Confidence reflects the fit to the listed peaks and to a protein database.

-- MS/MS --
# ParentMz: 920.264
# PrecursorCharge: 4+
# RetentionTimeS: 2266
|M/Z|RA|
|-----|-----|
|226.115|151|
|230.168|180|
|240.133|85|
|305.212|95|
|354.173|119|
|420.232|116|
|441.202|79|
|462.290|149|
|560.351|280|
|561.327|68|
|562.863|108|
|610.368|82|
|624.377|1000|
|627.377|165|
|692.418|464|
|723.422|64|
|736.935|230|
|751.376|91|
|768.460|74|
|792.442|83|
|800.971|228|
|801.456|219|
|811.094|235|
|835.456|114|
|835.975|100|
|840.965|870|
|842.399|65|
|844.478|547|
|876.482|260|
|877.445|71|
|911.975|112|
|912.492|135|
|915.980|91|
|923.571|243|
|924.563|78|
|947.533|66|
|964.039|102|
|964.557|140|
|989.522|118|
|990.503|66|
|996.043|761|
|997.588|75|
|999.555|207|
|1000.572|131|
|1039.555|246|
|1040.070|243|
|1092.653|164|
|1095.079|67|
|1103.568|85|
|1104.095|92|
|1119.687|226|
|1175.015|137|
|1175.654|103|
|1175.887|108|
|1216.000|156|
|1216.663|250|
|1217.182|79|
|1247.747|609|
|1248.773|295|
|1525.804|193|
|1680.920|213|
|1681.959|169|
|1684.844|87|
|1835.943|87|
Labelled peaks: 692.418 y4, 562.863 y5 2+ +K[TMTpro], 627.377 y6 2+ +E, 792.442 y10 2+, 1680.920 y11 +P, 840.965 y11 2+, 876.482 y12 2+ +A, 947.533 y14 2+ +AA, 996.043 y15 2+ +P, 1039.555 y16 2+ +S, 811.094 y19 3+ +PQQ, 420.232 b1 +[TMTpro]-D, 923.571 b3 +K[TMTpro]A, 462.290 b3 2+, 1119.687 b5 +PV, 560.351 b5 2+, 1247.747 b6 +Q, 624.377 b6 2+, 736.935 b8 2+ +PQ, 800.971 b9 2+ +Q, 844.478 b10 2+ +S, 964.039 b13 2+ +PAA, 999.555 b14 2+ +A, 1095.079 y17-NH3 2+, 226.115 internal QP, 240.133 internal PAA, 354.173 internal QPQ, 441.202 internal PQQS, 305.212 intact tag
Best match: [TMTpro]-DK[TMTpro]APVQPQQSPAAAPGGTDEK[TMTpro]PSGK[TMTpro]
Chance of being right: 0.99
Formula: C136[13C]28H269N35[15N]8O50
Calculated monoisotopic mass: 3677.0531 Da
Share of listed intensity explained: 65%
Bond coverage: 14 of 24
Protein's organism: Homo sapiens
Precursor neutral mass: 3677.027 Da
Order taken from the database: K2-A3, P4-V5, P7-Q8, G16-D19, P22-K25

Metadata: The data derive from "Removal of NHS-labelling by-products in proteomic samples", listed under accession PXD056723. The study covers Homo sapiens and Bos taurus. Experimental condition: strain: Expi293; material: cell line tryptic peptides; treatment: Tris quench. The peptides come from proteins digested with trypsin. The peptide ions were fragmented by HCD; the mass spectrometer was Orbitrap Ascend.